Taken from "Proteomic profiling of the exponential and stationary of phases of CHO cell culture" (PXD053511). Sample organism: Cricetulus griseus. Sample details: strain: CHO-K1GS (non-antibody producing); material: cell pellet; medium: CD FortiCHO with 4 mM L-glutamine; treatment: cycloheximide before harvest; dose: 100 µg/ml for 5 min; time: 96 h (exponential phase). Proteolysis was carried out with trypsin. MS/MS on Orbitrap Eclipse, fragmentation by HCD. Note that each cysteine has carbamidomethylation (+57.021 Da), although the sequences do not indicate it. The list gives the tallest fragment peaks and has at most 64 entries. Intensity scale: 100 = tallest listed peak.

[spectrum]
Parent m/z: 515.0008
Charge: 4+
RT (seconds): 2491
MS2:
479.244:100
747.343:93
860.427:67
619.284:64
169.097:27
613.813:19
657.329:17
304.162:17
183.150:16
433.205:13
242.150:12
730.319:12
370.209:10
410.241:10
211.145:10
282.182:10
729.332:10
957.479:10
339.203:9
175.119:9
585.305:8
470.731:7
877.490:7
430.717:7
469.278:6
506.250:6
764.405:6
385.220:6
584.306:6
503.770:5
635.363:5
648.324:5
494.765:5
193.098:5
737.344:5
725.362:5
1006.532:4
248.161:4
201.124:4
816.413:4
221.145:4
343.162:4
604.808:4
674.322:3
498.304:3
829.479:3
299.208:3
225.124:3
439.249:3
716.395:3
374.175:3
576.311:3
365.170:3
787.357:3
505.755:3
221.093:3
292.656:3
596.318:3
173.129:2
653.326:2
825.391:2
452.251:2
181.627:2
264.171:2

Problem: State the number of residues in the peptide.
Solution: Peptide length = 17 residues.

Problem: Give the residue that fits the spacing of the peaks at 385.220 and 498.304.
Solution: The two peaks differ by 113.084; this matches leucine or isoleucine (L/I), residue mass 113.084.

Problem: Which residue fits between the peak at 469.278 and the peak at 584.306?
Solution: Spacing 115.028 -> aspartate (D), residue mass 115.027.

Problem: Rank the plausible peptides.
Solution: IQQVDCSGYELEHLHTK
Confidence in the match: near certain
Competing matches: -

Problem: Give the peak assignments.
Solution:
* 613.81 = y10²⁺
* 657.33 = y11²⁺
* 242.15 = b2
* 370.21 = b3
* 585.31 = y9²⁺
* 877.49 = y7
* 469.28 = b4
* 764.41 = y6
* 385.22 = y3
* 584.31 = b5
* 503.77 = y8²⁺
* 635.36 = y5
* 648.32 = y11-H2O²⁺
* 494.77 = y8-H2O²⁺
* 737.34 = y12²⁺
* 1006.53 = y8
* 248.16 = y2
* 343.16 = internal QVD
* 604.81 = y10-H2O²⁺
* 498.30 = y4
* 225.12 = b2-NH3
* 439.25 = y7²⁺
* 452.25 = b4-NH3
Likely co-fragmented peptide: APIQWEER [z=2] - b2 169.10, y1 175.12, b3 282.18, y2 304.16, b4 410.24, y3 433.21, b5 596.32, y4 619.28, b6 725.36, y5 747.34, y6 860.43, y7 957.48